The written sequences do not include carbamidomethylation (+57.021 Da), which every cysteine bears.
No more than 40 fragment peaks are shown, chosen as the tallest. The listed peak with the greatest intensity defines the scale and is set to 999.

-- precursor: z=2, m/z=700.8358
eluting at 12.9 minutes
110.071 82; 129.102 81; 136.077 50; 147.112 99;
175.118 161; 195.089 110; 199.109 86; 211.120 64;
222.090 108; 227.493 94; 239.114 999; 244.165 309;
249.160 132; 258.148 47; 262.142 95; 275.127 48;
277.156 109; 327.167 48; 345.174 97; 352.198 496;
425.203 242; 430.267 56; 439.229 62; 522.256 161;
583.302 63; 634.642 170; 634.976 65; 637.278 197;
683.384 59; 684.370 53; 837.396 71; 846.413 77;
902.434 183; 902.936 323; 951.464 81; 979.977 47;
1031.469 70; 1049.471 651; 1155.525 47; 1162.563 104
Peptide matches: {"THIPDTVN[+0.9840]GSSSGK": "90%"}
Mods: deamidation on N8; Share of listed intensity explained: 50%; Protein match: Ras-related protein Rab-27B (RAB27B, Q8HZJ5); Protein positions: 192-205; Taxon: Bos taurus; Measured neutral mass: 1399.657 Da; Order not shown by the fragments: T1-H2, P4-D5, T6-V7, G9-G13
Assignments:
110.071 82 Imm-H; 129.102 81 y1-H2O; 136.077 50 unknown; 147.112 99 y1;
175.118 161 unknown; 195.089 110 unknown; 199.109 86 unknown; 211.120 64 a2;
222.090 108 unknown; 227.493 94 unknown; 239.114 999 b2; 244.165 309 unknown;
249.160 132 unknown; 258.148 47 unknown; 262.142 95 unknown; 275.127 48 unknown;
277.156 109 unknown; 327.167 48 unknown; 345.174 97 unknown; 352.198 496 b3;
425.203 242 unknown; 430.267 56 unknown; 439.229 62 unknown; 522.256 161 y6;
583.302 63 unknown; 634.642 170 unknown; 634.976 65 unknown; 637.278 197 y7;
683.384 59 unknown; 684.370 53 unknown; 837.396 71 y9; 846.413 77 unknown;
902.434 183 unknown; 902.936 323 unknown; 951.464 81 unknown; 979.977 47 unknown;
1031.469 70 y11-H2O; 1049.471 651 y11; 1155.525 47 unknown; 1162.563 104 y12

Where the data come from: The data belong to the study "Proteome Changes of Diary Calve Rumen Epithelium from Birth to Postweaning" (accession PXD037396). Origin (species): Bos taurus. Sample details: strain: Holstein; material: rumen epithelium. Peptides were generated by digestion with trypsin. The peptide ions were fragmented by HCD; the mass spectrometer was Q Exactive HF.